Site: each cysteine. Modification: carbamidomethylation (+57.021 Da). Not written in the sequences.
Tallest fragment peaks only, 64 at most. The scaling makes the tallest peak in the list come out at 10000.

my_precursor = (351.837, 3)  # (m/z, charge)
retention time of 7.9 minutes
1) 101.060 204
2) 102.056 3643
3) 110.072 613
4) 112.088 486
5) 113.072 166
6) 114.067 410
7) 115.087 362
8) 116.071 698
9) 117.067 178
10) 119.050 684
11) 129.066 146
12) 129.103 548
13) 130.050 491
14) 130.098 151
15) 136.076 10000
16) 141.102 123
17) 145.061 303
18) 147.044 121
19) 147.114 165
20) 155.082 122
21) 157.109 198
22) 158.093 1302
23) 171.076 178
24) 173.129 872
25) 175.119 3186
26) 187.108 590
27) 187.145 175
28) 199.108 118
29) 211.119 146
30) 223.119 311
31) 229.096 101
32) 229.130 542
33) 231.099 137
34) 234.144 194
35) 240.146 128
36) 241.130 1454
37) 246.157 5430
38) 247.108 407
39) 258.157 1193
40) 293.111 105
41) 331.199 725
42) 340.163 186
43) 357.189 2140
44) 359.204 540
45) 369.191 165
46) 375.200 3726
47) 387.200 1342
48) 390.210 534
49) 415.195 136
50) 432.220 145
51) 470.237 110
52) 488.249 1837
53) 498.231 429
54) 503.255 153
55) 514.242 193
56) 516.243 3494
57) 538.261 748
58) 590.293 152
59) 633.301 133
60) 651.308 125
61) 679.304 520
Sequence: TREEYEAR (0.99)
Modified residues: none
Molecular formula: C43H68N14O17
Cleavages seen: 6 of 7
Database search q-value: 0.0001
Source protein: Tyrosine-protein kinase BAZ1B (BAZ1B, Q9UIG0)
Residues whose order the peaks leave open: T1-R2
Assignments: 175.12 = y1 | 246.16 = y2 | 375.20 = y3 | 538.26 = y4 | 258.16 = b2 | 387.20 = b3 | 516.24 = b4 | 679.30 = b5 | 157.11 = y1-18 | 158.09 = y1-17 | 229.13 = y2-17 | 357.19 = y3-18 | 240.15 = b2-18 | 241.13 = b2-17 | 369.19 = b3-18 | 498.23 = b4-18 | 359.20 = a3 | 488.25 = a4 | 651.31 = a5 | 415.20 = REE internal | 102.06 = Imm-E | 112.09 = Imm-R-17 | 136.08 = Imm-Y

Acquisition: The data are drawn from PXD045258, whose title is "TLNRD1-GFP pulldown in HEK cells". Sample species: Homo sapiens. Sample details: strain: HEK293T; material: cell lysate; genotype: transient expression of GFP-TLNRD1; treatment: GFP-TLNRD1 bait; medium: DMEM with 10% fetal bovine serum; extract: GFP-Trap pulldown. The digesting enzyme was trypsin. For these measurements the instrument was Orbitrap Fusion Lumos and fragmentation was done by HCD.